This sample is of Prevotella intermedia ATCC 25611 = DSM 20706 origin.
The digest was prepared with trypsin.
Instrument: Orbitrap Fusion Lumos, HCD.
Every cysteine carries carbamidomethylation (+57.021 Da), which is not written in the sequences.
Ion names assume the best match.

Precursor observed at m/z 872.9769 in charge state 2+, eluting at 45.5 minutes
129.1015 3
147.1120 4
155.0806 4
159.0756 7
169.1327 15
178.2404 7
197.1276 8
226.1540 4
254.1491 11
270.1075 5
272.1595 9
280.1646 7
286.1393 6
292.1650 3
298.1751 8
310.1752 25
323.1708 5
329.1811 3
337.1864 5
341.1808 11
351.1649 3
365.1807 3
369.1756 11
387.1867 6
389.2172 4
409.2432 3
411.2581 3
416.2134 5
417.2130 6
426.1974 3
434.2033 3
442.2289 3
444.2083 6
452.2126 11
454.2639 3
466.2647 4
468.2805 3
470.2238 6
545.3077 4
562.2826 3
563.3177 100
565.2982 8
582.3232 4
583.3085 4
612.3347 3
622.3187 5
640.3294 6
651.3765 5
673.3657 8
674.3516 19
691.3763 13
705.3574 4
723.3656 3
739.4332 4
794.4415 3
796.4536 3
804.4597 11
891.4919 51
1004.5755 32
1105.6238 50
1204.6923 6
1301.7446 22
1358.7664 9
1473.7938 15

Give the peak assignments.
129.1015 -> y(1)-H2O; 147.1120 -> y(1); 155.0806 -> internal GP; 159.0756 -> b(2); 169.1327 -> internal PV-CO; 197.1276 -> internal PV; 254.1491 -> b(3)-H2O; 270.1075 -> internal DGP; 272.1595 -> b(3); 280.1646 -> internal PVT-H2O; 286.1393 -> internal GID; 292.1650 -> y(2)-H2O; 298.1751 -> internal PVT; 310.1752 -> y(2); 329.1811 -> internal SIQ; 369.1756 -> b(4)-H2O; 387.1867 -> b(4); 409.2432 -> y(3); 411.2581 -> internal PVTI; 416.2134 -> a(5); 417.2130 -> internal PGVY; 426.1974 -> b(5)-H2O; 444.2083 -> b(5); 466.2647 -> y(4); 563.3177 -> y(5); 612.3347 -> a(7); 622.3187 -> b(7)-H2O; 640.3294 -> b(7); 651.3765 -> y(12)(2+); 674.3516 -> y(6)-NH3; 691.3763 -> y(6); 723.3656 -> b(8)-H2O; 804.4597 -> y(7); 891.4919 -> y(8); 1004.5755 -> y(9); 1105.6238 -> y(10); 1204.6923 -> y(11); 1301.7446 -> y(12); 1358.7664 -> y(13); 1473.7938 -> y(14)

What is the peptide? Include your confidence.
TGIDGPVTISIQPGVYK
ID confidence: high
Could also be: none

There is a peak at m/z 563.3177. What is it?
The ion y(5) accounts for m/z 563.3177: the last 5 residues (PGVYK), charge 1+.

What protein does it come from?
Ig-like domain-containing protein (PI172_0524, A0AAD1BJ73), residues 895 to 911 (not unique: other genes encoding it, 8).

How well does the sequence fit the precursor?
Calculation gives m/z 872.9776, hence an error of -0.8 ppm.

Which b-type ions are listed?
b2, b3, b4, b5 and b7.